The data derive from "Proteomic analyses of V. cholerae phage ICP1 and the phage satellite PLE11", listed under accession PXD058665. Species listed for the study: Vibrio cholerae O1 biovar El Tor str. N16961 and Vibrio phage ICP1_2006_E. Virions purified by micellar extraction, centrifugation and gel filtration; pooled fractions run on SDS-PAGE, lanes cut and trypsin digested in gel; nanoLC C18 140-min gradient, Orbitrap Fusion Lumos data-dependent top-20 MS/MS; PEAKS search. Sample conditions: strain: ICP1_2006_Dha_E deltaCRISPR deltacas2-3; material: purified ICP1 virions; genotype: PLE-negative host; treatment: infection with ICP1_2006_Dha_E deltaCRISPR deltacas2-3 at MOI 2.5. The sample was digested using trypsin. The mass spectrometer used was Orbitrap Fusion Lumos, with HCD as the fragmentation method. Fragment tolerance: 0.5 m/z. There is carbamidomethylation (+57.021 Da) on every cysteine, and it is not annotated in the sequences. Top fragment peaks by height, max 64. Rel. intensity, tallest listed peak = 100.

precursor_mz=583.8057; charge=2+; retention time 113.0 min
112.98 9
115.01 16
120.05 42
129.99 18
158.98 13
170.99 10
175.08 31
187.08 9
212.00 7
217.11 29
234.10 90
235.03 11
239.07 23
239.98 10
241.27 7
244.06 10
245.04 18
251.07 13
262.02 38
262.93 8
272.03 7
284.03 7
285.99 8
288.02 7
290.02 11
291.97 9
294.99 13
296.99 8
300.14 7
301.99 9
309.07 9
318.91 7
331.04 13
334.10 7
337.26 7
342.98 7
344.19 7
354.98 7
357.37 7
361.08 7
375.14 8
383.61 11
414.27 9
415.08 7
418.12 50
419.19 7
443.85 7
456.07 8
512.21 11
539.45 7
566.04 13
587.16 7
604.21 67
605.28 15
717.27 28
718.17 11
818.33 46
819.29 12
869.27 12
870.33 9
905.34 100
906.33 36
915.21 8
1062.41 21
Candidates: {"NFSTLWGVSR": 0.99}
Modifications: none | Formula: C53H79N15O15 | Error: +7.6 ppm | Cleavages seen: 7 of 9 | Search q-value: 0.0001 | Measured neutral mass: 1165.597 Da | Residues the ladder does not order: N1-F2, V8-S9
Fragment ions: 175.08 -> y1, 361.08 -> y3, 418.12 -> y4, 604.21 -> y5, 717.27 -> y6, 818.33 -> y7, 905.34 -> y8, 587.16 -> y5-NH3, 331.04 -> b3-H2O, 234.10 -> a2, 244.06 -> y2-H2O or b2-H2O, 245.04 -> y2-NH3 or b2-NH3, 262.02 -> y2 or b2, 120.05 -> Imm-F, 158.98 -> Imm-W, 419.19 -> y4 isotope, 605.28 -> y5 isotope, 718.17 -> y6 isotope, 819.29 -> y7 isotope, 906.33 -> y8 isotope